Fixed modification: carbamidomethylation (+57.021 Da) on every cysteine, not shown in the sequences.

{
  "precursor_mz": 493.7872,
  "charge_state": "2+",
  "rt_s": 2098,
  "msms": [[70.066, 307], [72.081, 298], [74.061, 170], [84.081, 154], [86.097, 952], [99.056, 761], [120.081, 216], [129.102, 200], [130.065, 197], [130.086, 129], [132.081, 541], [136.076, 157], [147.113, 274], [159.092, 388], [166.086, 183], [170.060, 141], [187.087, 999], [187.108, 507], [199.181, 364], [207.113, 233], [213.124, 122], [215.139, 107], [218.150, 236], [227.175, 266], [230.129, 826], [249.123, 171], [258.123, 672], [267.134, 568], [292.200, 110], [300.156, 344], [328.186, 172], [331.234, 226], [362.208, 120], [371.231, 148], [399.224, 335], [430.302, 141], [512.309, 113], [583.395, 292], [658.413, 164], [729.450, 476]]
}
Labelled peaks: y1 at 147.113 | y2 at 218.150 | y3 at 331.234 | y4 at 430.302 | y6 at 658.413 | y7 at 729.450 | b2 at 258.123 | y1-18 at 129.102 | y1-17 at 130.086 | a2 at 230.129 | ALD internal at 300.156 | LDV internal at 328.186 | ALDV internal at 399.224 | imm(V) at 72.081 | imm(K-17) at 84.081 | imm(L/I) at 86.097 | imm(W) at 159.092
Proposed peptide: AWALDVLAK, confident
Mass error: +0.2 ppm
Bonds covered: 6 of 8
Measured neutral mass: 985.560 Da

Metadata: The proteins were cleaved with trypsin. Fragmentation was carried out by HCD, with Q Exactive as the instrument.